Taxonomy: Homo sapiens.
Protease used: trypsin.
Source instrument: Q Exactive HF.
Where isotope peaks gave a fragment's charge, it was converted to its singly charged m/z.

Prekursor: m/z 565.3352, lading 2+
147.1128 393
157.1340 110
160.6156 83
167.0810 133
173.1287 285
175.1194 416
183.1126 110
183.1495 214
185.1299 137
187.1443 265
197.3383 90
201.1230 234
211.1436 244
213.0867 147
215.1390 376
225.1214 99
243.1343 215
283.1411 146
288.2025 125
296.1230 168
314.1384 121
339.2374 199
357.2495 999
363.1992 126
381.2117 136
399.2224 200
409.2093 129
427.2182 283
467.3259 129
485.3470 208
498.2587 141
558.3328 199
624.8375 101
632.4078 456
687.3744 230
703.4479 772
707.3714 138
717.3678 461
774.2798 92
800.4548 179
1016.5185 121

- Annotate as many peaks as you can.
  147.1128 = y1, 357.2495 = y3, 485.3470 = y4, 632.4078 = y5, 703.4479 = y6, 213.0867 = b2, 314.1384 = b3, 427.2182 = b4, 498.2587 = b5, 339.2374 = y3-H2O, 296.1230 = b3-H2O, 409.2093 = b4-H2O, 399.2224 = a4, 157.1340 = LA-CO internal, 183.1495 = PI-CO internal, 185.1299 = LA internal, 187.1443 = TL-CO internal, 211.1436 = PI internal, 215.1390 = TL internal

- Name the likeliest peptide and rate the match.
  {"[Gln->pyro-Glu]-QTTLAFKPIK": "secure, 99%"}

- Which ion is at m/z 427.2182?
  The ion observed at m/z 427.2182 is b4. It represents the first 4 residues (QTTL), charge 1+.

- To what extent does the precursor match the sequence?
  By calculation the m/z is 565.3344, which means an error of +1.4 ppm.

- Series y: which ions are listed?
  y1, y3, y4, y5 and y6.

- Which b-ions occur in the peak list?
  b2, b3, b4 and b5.